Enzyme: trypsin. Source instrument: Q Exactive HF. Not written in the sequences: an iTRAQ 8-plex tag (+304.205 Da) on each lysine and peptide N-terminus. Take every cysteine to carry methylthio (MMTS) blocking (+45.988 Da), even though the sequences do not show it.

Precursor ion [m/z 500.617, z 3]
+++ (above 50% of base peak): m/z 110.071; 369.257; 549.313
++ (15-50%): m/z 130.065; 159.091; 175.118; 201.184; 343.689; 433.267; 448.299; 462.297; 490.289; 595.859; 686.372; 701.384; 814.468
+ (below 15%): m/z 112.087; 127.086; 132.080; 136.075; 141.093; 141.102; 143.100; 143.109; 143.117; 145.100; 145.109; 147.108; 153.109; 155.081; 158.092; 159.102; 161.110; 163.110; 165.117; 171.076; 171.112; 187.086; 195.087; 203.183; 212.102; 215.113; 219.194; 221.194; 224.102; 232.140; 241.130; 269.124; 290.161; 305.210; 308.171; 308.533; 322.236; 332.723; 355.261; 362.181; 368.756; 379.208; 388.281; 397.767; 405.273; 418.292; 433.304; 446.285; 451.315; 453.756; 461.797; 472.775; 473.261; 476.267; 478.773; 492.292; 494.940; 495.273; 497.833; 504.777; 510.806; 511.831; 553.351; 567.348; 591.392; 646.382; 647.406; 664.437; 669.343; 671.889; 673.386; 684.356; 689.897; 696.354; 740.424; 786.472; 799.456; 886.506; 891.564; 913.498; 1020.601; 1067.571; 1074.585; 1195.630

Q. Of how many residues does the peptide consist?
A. It contains 11 residues.

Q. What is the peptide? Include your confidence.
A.
#1 QGPNLHGLFGR (99%)

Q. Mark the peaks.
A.
549.313	y5
110.071	imm H
686.372	y6
701.384	b4
433.267	b1
462.297	a2
490.289	b2
175.118	y1
814.468	b5
343.689	y6^2+
786.472	a5
492.292	y4
158.092	y1-NH3
305.210	intact tag
195.087	internal-HG
362.181	y3-NH3
379.208	y3
143.117	internal-GL-CO
212.102	internal-PN
215.113	y2-NH3
799.456	y7
913.498	y8
504.777	b7^2+
308.171	internal-LHG
269.124	internal-GPN
232.140	y2
473.261	b2-NH3
112.087	imm R-NH3
405.273	a1
495.273	p-NH3^3+ M+1
171.112	internal-GL
476.267	b6^2+
669.343	y6-NH3
1067.571	y10
684.356	b4-NH3
155.081	internal-GP
494.940	p-NH3^3+
127.086	internal-GP-CO

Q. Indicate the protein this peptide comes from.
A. Cytochrome c (P00068), residues 36 to 46 (shared; other genes: 1).

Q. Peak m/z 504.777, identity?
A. The ion observed at m/z 504.777 is b7^2+. It represents the first 7 residues (QGPNLHG), charge 2+.

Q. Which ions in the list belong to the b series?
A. b1, b2, b4, b5, b6 and b7.

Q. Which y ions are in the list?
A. y1, y2, y3, y4, y5, y6, y7, y8 and y10.